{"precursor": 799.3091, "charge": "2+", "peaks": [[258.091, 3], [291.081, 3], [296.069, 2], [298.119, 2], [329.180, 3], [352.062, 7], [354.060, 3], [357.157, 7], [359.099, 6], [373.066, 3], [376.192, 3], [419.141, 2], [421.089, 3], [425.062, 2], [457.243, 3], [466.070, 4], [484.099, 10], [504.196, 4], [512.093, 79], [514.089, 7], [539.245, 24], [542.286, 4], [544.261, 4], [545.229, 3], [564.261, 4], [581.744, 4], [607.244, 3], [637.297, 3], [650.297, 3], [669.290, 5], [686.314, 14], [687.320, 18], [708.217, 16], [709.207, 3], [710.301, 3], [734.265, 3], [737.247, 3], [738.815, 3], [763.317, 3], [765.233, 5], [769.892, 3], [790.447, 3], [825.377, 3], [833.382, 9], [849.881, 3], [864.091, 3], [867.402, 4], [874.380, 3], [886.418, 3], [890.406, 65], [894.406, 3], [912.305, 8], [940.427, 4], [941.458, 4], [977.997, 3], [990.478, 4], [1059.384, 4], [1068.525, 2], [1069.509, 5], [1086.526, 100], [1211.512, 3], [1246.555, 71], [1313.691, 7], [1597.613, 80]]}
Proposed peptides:
1. C(cys)EC(cam)PVGFFYNDK, probability 0.85
Modified residues: cysteinylation on C1 and carbamidomethylation on C3
Molecular formula: C69H96N16O22S3
Monoisotopic mass: 1596.6047 Da
Precursor mass error: -0.7 ppm
Bond coverage: 6 of 11
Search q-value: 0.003
Protein match: Fibrillin-1 (FBN1, P35555)
Protein positions: 1791-1802
Species: Homo sapiens
Precursor neutral mass: 1596.604 Da
Interpreted peaks: internal C(cam)P 258.091, b2 352.062, internal C(cam)PV 357.157, a3 484.099, b3 512.093, y4 539.245, y5-NH3 669.290, y5 686.314, b5 708.217, b6 765.233, y6 833.382, y7 890.406, b7 912.305, b8 1059.384, y9-H2O 1068.525, y9-NH3 1069.509, y9 1086.526, y10 1246.555, parent 1597.613

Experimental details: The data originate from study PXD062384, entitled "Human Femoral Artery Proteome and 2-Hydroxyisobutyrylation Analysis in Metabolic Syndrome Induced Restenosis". The sample was prepared from Homo sapiens. The peptides result from digestion with trypsin. Data acquired on timsTOF Pro. Note that fragments of known charge are reported as if singly charged.